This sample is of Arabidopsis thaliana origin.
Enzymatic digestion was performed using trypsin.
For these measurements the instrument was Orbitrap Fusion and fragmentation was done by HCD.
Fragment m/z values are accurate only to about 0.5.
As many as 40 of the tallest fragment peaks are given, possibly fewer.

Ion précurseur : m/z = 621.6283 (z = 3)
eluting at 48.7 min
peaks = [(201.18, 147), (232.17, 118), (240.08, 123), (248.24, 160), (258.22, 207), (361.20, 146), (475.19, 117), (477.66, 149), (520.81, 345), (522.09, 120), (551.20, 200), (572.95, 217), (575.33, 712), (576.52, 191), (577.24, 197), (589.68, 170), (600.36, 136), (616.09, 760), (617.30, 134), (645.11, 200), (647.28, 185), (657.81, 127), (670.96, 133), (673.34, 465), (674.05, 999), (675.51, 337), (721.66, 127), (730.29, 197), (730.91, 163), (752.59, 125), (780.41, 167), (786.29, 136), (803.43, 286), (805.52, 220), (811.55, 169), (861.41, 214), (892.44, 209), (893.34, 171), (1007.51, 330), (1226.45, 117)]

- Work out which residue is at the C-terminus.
  The residue is arginine (R).

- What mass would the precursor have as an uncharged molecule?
  That works out to 1861.863 Da: (m/z − 1.00728) × 3.

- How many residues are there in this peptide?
  Length: 17 residues.

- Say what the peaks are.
  y2 (232.17), y3 (361.20), y7 (805.52), y8 (892.44), y9 (1007.51), y10++ (572.95), y13++ (673.34), y14++ (730.29), y15++ (803.43), b2 (258.22), b2-H2O (240.08), b10-H2O++ (520.81), y5 or b5 (575.33), y12++ or b12++ (645.11)

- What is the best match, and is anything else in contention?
  QEFIGGSHDSMVTLEGR (0.99)

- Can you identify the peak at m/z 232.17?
  m/z 232.17 is identified as y2, representing the last 2 residues (GR), charge 1+.

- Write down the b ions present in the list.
  b2.